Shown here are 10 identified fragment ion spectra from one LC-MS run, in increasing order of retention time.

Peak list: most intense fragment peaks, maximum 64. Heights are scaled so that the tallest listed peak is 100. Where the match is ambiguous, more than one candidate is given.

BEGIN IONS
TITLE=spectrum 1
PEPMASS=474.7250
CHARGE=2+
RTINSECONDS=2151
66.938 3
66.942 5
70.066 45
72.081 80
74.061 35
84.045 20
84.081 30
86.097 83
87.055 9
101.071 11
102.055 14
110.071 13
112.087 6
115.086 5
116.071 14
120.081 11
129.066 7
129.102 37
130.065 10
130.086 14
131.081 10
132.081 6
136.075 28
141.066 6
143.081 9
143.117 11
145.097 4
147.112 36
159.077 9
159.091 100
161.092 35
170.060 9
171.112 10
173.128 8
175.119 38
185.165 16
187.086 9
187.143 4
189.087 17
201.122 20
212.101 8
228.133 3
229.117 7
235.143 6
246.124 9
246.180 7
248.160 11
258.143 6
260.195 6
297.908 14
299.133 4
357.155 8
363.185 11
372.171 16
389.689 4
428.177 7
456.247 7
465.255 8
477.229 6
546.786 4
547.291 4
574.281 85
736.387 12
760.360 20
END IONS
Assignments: y1 +K = 147.112; y3 +SE = 363.185; y4 +N = 477.229; y5 +P = 574.281; y6 +W = 760.360; b2 +TS = 189.087; y1-18 = 129.102; y1-17 = 130.086; y2-18 = 258.143; y6-17^2 = 372.171; b3-18 = 357.155; a1 = 74.061; a2 = 161.092; PNS internal = 299.133; PNSE internal = 428.177; Imm-P = 70.066; Imm-E-18 = 84.045; Imm-K-17 = 84.081; Imm-N = 87.055; Imm-E = 102.055; Imm-W = 159.091
ID: TSWPNSEK (0.99)
Monoisotopic mass: 947.4349 Da; Precursor error: +0.6 ppm; Share of listed intensity explained: 50%; Taxon: Mus musculus

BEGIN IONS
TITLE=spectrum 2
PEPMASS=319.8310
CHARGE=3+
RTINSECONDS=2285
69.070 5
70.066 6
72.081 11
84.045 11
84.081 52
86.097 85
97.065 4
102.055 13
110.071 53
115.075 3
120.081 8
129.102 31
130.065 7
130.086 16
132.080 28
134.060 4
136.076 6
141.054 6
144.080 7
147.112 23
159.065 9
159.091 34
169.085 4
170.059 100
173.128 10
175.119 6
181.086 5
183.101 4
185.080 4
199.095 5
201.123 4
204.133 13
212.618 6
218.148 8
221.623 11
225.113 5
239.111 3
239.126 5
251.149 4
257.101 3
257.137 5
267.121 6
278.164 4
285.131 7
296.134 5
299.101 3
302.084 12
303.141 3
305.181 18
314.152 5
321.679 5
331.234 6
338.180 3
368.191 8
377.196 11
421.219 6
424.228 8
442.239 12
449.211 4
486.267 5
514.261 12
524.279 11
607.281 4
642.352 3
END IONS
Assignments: y1 +K = 147.112; y2 +G = 204.133; y3 +T = 305.181; y4 +H = 442.239; y4^2 = 221.623; y5^2 +L = 278.164; y6 +S = 642.352; y6^2 = 321.679; y1-18 = 129.102; y1-17 = 130.086; y4-18 = 424.228; y4-18^2 = 212.618; y7-18^2 = 377.196; prec-17^3 = 314.152; HTG internal = 296.134; SLH internal = 338.180; Imm-E-18 = 84.045; Imm-K-17 = 84.081; Imm-L/I = 86.097; Imm-E = 102.055; Imm-H = 110.071; Imm-W = 159.091
ID: WESLHTGK (0.99)
Monoisotopic mass: 956.4716 Da; Precursor error: -0.4 ppm; Share of listed intensity explained: 53%; Taxon: Mus musculus

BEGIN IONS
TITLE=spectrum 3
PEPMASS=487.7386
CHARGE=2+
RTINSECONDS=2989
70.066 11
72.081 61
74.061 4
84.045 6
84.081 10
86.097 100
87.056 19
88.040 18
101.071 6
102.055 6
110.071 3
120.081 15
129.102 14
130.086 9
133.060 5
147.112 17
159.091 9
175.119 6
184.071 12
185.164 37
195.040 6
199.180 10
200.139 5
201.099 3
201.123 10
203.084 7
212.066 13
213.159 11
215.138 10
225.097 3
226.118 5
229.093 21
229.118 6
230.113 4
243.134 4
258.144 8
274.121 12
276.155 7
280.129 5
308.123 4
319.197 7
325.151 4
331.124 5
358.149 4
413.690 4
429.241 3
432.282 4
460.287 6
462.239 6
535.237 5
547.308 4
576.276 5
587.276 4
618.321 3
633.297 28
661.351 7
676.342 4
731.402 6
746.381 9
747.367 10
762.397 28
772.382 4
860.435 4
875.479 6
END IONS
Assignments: y1 +K = 147.112; y2 +E = 276.155; y4 +NW = 576.276; y5 +G = 633.297; y6 +L = 746.381; b2 +NN = 229.093; y1-18 = 129.102; y1-17 = 130.086; y2-18 = 258.144; y4-17^2 = 280.129; b2-17 = 212.066; b3-17 = 325.151; a1 = 87.056; a2 = 201.099; GNW internal = 358.149; Imm-E-18 = 84.045; Imm-K-17 = 84.081; Imm-L/I = 86.097; Imm-E = 102.055; Imm-W = 159.091
ID: NNLGNWEK (0.99)
Monoisotopic mass: 973.4617 Da; Precursor error: +0.9 ppm; Share of listed intensity explained: 43%; Taxon: Mus musculus

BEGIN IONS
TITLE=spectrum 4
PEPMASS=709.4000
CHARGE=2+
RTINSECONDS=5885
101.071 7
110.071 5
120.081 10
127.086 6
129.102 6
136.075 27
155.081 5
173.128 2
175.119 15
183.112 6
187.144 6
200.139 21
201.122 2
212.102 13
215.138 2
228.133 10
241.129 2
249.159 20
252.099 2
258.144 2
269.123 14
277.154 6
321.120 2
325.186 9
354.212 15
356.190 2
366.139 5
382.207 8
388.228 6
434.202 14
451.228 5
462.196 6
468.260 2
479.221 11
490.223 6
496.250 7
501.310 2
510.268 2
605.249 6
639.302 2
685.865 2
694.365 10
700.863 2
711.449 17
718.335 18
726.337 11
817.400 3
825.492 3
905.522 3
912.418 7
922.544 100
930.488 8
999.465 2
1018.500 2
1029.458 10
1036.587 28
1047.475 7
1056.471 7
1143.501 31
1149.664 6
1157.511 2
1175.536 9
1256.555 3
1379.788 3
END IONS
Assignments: y1 +R = 175.119; y3 +NV = 388.228; y4 +I = 501.310; y6 +PL = 711.449; y7 +N = 825.492; y8 +P = 922.544; y9 +N = 1036.587; y10 +L = 1149.664; b2 +GP = 155.081; b3 +N = 269.123; b4 +L = 382.207; b5 +N = 496.250; y8-17 = 905.522; b3-17 = 252.099; b5-17 = 479.221; a2 = 127.086; a3 = 241.129; a4 = 354.212; PNL internal = 325.186
ID: GPNLNPNPLINVR (0.99)
Monoisotopic mass: 1416.7837 Da; Precursor error: +1.2 ppm; Share of listed intensity explained: 44%; Taxon: Mus musculus

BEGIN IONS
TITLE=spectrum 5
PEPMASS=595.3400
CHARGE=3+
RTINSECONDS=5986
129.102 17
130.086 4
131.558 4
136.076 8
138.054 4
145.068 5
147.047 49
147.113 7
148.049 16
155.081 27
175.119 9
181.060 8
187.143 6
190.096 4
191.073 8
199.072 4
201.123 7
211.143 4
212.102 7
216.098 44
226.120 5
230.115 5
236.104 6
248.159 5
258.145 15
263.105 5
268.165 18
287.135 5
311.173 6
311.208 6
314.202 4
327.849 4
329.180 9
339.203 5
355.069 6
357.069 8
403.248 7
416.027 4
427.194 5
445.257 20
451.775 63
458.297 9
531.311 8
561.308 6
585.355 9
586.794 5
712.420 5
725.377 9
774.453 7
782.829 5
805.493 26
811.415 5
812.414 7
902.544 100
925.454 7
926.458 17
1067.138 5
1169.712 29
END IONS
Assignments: y1 +K = 147.113; y2 +T = 248.159; y4 +PL = 458.297; y7 +PLH = 805.493; y7^2 = 403.248; y8 +P = 902.544; y8^2 = 451.775; y11 +PGL = 1169.712; y11^2 = 585.355; b2 +SQ = 216.098; b3 +A = 287.135; y1-18 = 129.102; y1-17 = 130.086; b2-17 = 199.072; b5-18 = 427.194; PG internal = 155.081; LP internal = 211.143; ASA-18 internal = 212.102; APG internal = 226.120; ASA internal = 230.115; SAV internal = 258.145; VAP internal = 268.165; ASAV internal = 329.180; AVAP internal = 339.203; PPLH internal = 445.257
ID: SQASAVAPGLPPLHPLTK (0.90)
Monoisotopic mass: 1782.9992 Da; Precursor error: -0.6 ppm; Share of listed intensity explained: 63%; Taxon: Mus musculus

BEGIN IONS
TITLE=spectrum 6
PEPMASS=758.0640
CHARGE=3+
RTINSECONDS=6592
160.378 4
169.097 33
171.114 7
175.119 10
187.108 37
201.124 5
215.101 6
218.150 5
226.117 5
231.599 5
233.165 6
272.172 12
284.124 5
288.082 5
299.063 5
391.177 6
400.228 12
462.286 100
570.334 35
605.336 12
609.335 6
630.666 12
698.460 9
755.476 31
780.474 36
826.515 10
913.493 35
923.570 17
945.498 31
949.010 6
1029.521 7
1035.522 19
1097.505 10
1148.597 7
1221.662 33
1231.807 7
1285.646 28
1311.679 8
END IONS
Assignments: y1 +R = 175.119; y4 +PAG = 400.228; y6 +GL = 570.334; y8 +PI = 780.474; y13 = 1285.646; y19^2 = 945.498; b2 +DV = 215.101; y13-64 = 1221.662; y19-64^2 = 913.493; a2 = 187.108; APG internal = 226.117; PGLSLH internal = 605.336
ID: DVPAPGLSLHPSSSM(+15.99)PIGLPAGR (0.90)
Monoisotopic mass: 2271.1682 Da; Precursor error: +0.9 ppm; Share of listed intensity explained: 45%; Taxon: Mus musculus

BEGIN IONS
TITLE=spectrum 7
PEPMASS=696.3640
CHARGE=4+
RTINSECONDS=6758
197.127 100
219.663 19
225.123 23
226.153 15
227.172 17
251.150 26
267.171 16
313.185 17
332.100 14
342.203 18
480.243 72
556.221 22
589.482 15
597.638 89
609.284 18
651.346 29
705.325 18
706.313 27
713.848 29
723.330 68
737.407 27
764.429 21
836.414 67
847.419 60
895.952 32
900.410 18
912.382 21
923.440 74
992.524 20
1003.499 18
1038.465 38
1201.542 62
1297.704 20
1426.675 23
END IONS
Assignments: y11 = 1201.542; y13 +PK = 1426.675; y13^2 = 713.848; y16^2 +PAV = 847.419; y17^2 +P = 895.952; y17^3 = 597.638; b2 +IH = 251.150; b6 = 651.346; b7 +L = 764.429; LLD internal = 342.203
ID: IHAESLLLDPPAVPKPGDNLAEENSR (0.90)
Monoisotopic mass: 2781.4297 Da; Precursor error: -1.0 ppm; Share of listed intensity explained: 34%

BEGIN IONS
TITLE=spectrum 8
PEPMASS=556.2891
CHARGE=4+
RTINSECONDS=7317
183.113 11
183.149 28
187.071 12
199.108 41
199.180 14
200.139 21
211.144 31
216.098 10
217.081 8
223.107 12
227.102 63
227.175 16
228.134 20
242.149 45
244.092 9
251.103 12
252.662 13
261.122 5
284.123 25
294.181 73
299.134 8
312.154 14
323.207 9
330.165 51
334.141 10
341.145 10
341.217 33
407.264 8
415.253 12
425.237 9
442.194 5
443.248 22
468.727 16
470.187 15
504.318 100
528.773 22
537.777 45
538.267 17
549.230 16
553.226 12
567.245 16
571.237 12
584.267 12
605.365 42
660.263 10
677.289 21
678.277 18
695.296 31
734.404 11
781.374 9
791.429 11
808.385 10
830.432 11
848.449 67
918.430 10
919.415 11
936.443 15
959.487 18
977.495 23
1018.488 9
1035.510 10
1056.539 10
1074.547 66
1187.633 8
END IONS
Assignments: y2 +FK = 294.181; y3 +I = 407.264; y4 +P = 504.318; y4^2 = 252.662; y5 +T = 605.365; y6 +E = 734.404; y7 +G = 791.429; y8 +G = 848.449; y9 +E = 977.495; y10 +P = 1074.547; y10^2 = 537.777; y11 +L = 1187.633; b2 +YS = 251.103; b5 +TNT = 567.245; b6 +Q = 695.296; b7 +I = 808.385; b8 +Q = 936.443; b9 +V = 1035.510; y9-18 = 959.487; y10-18 = 1056.539; y10-18^2 = 528.773; b3-18 = 334.141; b5-18 = 549.230; b6-18 = 677.289; b6-17 = 678.277; b8-18 = 918.430; b8-17 = 919.415; b9-17 = 1018.488; a2 = 223.107; LP-28 internal = 183.149; EG internal = 187.071; TP internal = 199.108; QV-28 internal = 200.139; LP internal = 211.144; TN internal = 216.098; PE internal = 227.102; QV internal = 228.134; QI internal = 242.149; EGG internal = 244.092; PEG internal = 284.123; PEGG internal = 341.145; IQV internal = 341.217; PEGGE internal = 470.187; PEGGET internal = 571.237
ID: YSTNTQIQVLPEGGETPIFK (0.99)
Monoisotopic mass: 2221.1267 Da; Precursor error: +0.3 ppm; Share of listed intensity explained: 80%; Taxon: Mus musculus

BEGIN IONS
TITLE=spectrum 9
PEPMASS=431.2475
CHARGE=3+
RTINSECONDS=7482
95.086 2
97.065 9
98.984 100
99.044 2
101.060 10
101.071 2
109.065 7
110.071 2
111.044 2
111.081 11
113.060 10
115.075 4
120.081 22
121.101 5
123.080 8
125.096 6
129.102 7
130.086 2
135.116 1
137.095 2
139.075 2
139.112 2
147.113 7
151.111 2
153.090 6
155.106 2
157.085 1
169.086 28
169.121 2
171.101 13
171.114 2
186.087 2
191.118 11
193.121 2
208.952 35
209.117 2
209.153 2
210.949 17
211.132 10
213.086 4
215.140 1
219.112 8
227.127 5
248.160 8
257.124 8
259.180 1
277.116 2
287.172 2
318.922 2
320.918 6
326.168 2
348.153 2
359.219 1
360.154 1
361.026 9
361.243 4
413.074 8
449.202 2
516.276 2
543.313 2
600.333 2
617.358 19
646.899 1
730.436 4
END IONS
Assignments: y1 +K = 147.113; y2 +T = 248.160; y3 +L = 361.243; y6 +GQA = 617.358; y7 +L = 730.436; b2 +AF = 219.112; b3 +E = 348.153; b4 +T = 449.202; y1-18 = 129.102; y1-17 = 130.086; y5-17 = 543.313; y6-17 = 600.333; a2 = 191.118; Imm-Q = 101.071; Imm-F = 120.081
ID: AFETLLGQALTK (0.99)
Monoisotopic mass: 1290.7184 Da; Precursor error: +1.8 ppm; Share of listed intensity explained: 22%; Taxon: Mus musculus

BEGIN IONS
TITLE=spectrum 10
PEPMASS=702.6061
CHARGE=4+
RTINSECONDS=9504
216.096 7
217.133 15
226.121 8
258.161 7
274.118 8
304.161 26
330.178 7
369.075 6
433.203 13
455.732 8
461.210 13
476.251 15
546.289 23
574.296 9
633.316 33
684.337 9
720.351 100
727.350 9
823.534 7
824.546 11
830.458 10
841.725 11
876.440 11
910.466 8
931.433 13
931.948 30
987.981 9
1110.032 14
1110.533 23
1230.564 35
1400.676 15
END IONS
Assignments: y2 +ER = 304.161; y3 +E = 433.203; y4 +L = 546.289; y5 +S = 633.316; y6 +S = 720.351; y8 +GV = 876.440; y16^2 = 931.433; y17^2 +L = 987.981; y19^2 +PF = 1110.032; b5 = 476.251; AGS internal = 216.096; y19^2+i = 1110.533
ID: IAGSFLPFLDEDRLEDLGVSSLEER (0.90)
Monoisotopic mass: 2806.4025 Da; Precursor error: -2.6 ppm; Share of listed intensity explained: 56%; Taxon: Mus musculus

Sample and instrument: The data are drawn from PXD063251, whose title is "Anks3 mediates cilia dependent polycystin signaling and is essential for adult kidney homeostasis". The origin of the sample is Mus musculus. Recorded for this sample: strain: Pkd1 flox/flox; Pax8rtTA; TetOCre; material: primary kidney cell culture; extract: anti-Anks3 immunoprecipitate, 75 kDa gel band. Digestion protease: trypsin. The spectra were recorded on Q Exactive Plus.